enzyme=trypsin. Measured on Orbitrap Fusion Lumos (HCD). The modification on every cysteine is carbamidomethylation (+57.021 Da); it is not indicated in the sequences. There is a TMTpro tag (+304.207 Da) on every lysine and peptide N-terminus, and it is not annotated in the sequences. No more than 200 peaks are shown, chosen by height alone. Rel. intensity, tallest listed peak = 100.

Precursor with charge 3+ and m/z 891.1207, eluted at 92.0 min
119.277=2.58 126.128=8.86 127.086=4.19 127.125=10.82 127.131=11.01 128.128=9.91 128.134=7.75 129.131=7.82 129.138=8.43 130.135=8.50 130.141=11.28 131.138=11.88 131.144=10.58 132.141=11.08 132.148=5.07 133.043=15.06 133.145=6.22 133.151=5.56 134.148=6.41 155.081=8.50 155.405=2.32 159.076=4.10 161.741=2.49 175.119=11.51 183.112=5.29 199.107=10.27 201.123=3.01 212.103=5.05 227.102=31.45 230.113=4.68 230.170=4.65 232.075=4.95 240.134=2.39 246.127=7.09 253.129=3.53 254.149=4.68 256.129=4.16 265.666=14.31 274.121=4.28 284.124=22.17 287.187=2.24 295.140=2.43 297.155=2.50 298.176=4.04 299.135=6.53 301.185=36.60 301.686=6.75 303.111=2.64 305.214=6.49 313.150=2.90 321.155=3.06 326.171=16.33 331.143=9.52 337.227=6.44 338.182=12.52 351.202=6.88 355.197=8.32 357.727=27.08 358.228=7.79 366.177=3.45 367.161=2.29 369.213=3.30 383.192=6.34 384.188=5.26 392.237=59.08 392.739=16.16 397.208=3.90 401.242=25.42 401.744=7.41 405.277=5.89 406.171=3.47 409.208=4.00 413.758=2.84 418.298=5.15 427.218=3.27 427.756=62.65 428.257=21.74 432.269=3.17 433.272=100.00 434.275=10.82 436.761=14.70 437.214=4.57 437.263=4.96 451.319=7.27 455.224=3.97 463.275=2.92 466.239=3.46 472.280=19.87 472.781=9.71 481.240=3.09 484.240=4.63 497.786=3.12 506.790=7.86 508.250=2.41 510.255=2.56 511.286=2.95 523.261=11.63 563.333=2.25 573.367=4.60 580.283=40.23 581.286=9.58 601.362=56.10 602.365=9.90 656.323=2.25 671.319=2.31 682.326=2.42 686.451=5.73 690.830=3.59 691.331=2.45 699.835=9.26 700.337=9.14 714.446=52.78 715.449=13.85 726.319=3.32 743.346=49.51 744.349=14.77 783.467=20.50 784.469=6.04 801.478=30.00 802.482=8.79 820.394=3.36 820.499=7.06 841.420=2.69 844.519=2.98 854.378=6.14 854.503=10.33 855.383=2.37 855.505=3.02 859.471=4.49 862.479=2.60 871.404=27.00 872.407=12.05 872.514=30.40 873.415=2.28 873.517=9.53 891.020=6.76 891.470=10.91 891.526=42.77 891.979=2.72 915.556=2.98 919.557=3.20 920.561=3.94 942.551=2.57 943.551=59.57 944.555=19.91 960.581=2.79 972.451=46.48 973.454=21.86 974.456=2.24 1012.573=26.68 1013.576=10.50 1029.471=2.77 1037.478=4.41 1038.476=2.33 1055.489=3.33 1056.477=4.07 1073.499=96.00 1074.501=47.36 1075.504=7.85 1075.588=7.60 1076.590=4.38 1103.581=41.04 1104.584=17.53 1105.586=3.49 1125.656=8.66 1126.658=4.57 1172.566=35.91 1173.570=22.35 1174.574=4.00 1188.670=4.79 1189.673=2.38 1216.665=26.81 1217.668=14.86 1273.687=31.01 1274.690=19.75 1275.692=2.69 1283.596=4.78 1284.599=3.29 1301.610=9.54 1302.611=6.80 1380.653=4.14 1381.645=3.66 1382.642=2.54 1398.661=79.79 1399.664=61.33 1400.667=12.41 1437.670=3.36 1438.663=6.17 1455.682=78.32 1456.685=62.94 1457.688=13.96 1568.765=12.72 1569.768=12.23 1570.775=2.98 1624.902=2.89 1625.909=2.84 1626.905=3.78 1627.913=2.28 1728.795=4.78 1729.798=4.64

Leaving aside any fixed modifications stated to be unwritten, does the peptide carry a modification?
No.

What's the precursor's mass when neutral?
Neutral mass: 2670.340 Da; formula: (m/z − 1.00728) × 3.

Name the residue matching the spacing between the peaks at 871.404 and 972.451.
They sit 101.047 apart, and that matches threonine (T) (residue mass 101.048).

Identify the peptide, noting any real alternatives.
{"QPALSAACLGPEVTTQYGGQYR": "near certain"}

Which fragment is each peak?
175.119 [y1], 338.182 [y2], 466.239 [y3], 523.261 [y4], 580.283 [y5], 743.346 [y6], 871.404 [y7], 972.451 [y8], 1073.499 [y9], 1172.566 [y10], 1301.610 [y11], 1398.661 [y12], 699.835 [y12^2+], 1455.682 [y13], 1568.765 [y14], 1728.795 [y15], 433.272 [b1], 601.362 [b3], 714.446 [b4], 801.478 [b5], 872.514 [b6], 943.551 [b7], 1103.581 [b8], 1216.665 [b9], 1273.687 [b10], 321.155 [y2-NH3], 726.319 [y6-NH3], 854.378 [y7-NH3], 1055.489 [y9-H2O], 1056.477 [y9-NH3], 1283.596 [y11-H2O], 1380.653 [y12-H2O], 690.830 [y12-H2O^2+], 1437.670 [y13-H2O], 1438.663 [y13-NH3], 783.467 [b5-H2O], 854.503 [b6-H2O], 405.277 [a1], 573.367 [a3], 686.451 [a4], 844.519 [a6], 915.556 [a7], 1075.588 [a8], 1188.670 [a9], 127.086 [internal GP-CO], 155.081 [internal GP], 159.076 [internal SA], 183.112 [internal LS-H2O], 199.107 [internal PE-CO], 201.123 [internal LS], 212.103 [internal TQ-H2O], 227.102 [internal PE], 230.113 [internal TQ], 232.075 [internal AC], 246.127 [internal CL-CO], 274.121 [internal CL], 284.124 [internal GPE], 303.111 [internal AAC], 326.171 [internal PEV], 331.143 [internal CLG], 369.213 [internal PALS], 383.192 [internal GPEV], 397.208 [internal LGPE], 406.171 [internal QYGG], 427.218 [internal PEVT], 511.286 [internal PALSAA], 656.323 [internal PEVTTQ], 133.043 [Imm-C(cam)], 305.214 [whole tag], 126.128 [reporter ion], 127.125 [reporter ion], 127.131 [reporter ion], 128.128 [reporter ion], 128.134 [reporter ion], 129.131 [reporter ion], 129.138 [reporter ion], 130.135 [reporter ion], 130.141 [reporter ion], 131.138 [reporter ion], 131.144 [reporter ion], 132.141 [reporter ion], 132.148 [reporter ion], 133.145 [reporter ion], 133.151 [reporter ion], 134.148 [reporter ion], 434.275 [b1 isotope], 581.286 [y5 isotope], 602.365 [b3 isotope], 691.331 [y12-H2O^2+ isotope], 700.337 [y12^2+ isotope], 715.449 [b4 isotope], 744.349 [y6 isotope], 784.469 [b5-H2O isotope], 802.482 [b5 isotope], 855.383 [y7-NH3 isotope], 855.505 [b6-H2O isotope], 872.407 [y7 isotope], 873.415 [y7 2nd isotope], 873.517 [b6 isotope], 944.555 [b7 isotope], 973.454 [y8 isotope], 974.456 [y8 2nd isotope], 1074.501 [y9 isotope], 1075.504 [y9 2nd isotope], 1076.590 [a8 isotope], 1104.584 [b8 isotope], 1105.586 [b8 2nd isotope], 1173.570 [y10 isotope], 1174.574 [y10 2nd isotope], 1189.673 [a9 isotope], 1217.668 [b9 isotope], 1274.690 [b10 isotope], 1275.692 [b10 2nd isotope], 1284.599 [y11-H2O isotope], 1302.611 [y11 isotope], 1381.645 [y12-H2O isotope], 1382.642 [y12-H2O 2nd isotope], 1399.664 [y12 isotope], 1400.667 [y12 2nd isotope], 1456.685 [y13 isotope], 1457.688 [y13 2nd isotope], 1569.768 [y14 isotope], 1570.775 [y14 2nd isotope], 1729.798 [y15 isotope]

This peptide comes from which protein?
Acylamino-acid-releasing enzyme (APEH, P13798), residues 23 to 44.

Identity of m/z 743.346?
m/z 743.346, ion y6, the last 6 residues (YGGQYR), charge 1+.

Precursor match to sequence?
Referenced to the computed m/z of 891.1205, the error is +0.2 ppm.